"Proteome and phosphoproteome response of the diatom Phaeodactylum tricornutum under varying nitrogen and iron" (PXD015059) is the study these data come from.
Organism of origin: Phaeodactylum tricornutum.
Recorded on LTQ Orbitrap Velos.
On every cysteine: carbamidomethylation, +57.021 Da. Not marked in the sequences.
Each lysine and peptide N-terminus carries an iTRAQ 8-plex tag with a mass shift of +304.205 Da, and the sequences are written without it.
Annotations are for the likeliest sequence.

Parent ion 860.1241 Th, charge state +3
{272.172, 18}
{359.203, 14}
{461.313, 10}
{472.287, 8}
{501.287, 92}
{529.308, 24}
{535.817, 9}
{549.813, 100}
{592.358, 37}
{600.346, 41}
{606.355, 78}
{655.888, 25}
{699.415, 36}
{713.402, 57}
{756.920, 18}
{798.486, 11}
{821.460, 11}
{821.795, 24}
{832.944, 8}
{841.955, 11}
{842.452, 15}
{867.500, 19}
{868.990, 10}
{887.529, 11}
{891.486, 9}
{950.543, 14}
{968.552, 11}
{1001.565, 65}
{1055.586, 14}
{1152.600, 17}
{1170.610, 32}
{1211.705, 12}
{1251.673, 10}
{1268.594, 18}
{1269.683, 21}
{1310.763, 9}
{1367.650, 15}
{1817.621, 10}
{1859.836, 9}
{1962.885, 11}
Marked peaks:
272.172 → y2+
359.203 → y3+
472.287 → y4+
529.308 → y5+
600.346 → y6+
699.415 → y7+
798.486 → y8+
1268.594 → y12+
1367.650 → y13+
461.313 → b1+
887.529 → b5+
1001.565 → b6+
501.287 → b6++
549.813 → b7++
1211.705 → b8+
606.355 → b8++
1310.763 → b9+
655.888 → b9++
713.402 → b10++
756.920 → b11++
867.500 → y9-H3PO4+
968.552 → y10-H3PO4+
1055.586 → y11-H3PO4+
1170.610 → y12-H3PO4+
1269.683 → y13-H3PO4+
841.955 → b13-H3PO4++
891.486 → b14-H3PO4++
842.452 → b13-H3PO4++ isotope
Match: RPSIENPLVDSTS(ph)VVAGLSPR
ID confidence: fairly confident
Other possibilities: RPSIENPLVDST(ph)SVVAGLSPR - doubtful
Modifications: phosphorylation on S13; Molecular formula: C101[13C]7H185N31[15N]O38P; Precursor mass error: +1.3 ppm; Cleavages seen: 15 of 20; Neutral mass: 2577.350 Da; Order taken from the database: P2-E5, T12-S13, P20-R21